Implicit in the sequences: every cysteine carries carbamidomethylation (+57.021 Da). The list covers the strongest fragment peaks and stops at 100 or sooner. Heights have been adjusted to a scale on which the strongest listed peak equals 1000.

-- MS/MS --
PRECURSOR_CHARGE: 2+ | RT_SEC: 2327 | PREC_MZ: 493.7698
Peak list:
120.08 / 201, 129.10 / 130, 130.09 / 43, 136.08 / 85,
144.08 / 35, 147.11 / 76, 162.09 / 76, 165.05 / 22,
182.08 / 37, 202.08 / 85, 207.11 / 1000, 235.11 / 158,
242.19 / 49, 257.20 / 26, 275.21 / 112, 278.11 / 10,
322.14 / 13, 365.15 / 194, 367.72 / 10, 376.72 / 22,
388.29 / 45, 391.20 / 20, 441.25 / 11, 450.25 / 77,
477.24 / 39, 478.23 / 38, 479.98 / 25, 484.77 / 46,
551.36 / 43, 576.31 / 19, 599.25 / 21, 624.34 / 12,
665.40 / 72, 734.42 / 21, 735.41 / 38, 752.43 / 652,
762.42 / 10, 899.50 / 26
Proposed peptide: SFSNYLKK
Probability correct: 0.99
Theoretical neutral mass: 985.5233 Da
Precursor mass error: +1.8 ppm
Bonds covered: 7 of 7
Protein's organism: Homo sapiens
Measured neutral mass: 985.525 Da
Order not fixed by the main ion series: none
Assignments: 207.11: a2, 752.43: y6, 120.08: immonium F, 365.15: int(SNY), 235.11: b2, 129.10: y1-H2O, 275.21: y2, 202.08: int(SN), 136.08: immonium Y, 450.25: y7 2+, 147.11: y1, 665.40: y5, 242.19: int(LK), 484.77: precursor-H2O 2+, 388.29: y3, 551.36: y4, 130.09: y1-NH3, 478.23: int(SNYL), 735.41: y6-NH3, 257.20: y2-H2O, 899.50: y7, 376.72: y6 2+, 734.42: y6-H2O, 599.25: b5, 391.20: int(NYL), 322.14: b3, 441.25: y7-H2O 2+, 278.11: int(NY), 367.72: y6-H2O 2+

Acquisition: The specimen is from Homo sapiens. The data were collected using HCD fragmentation.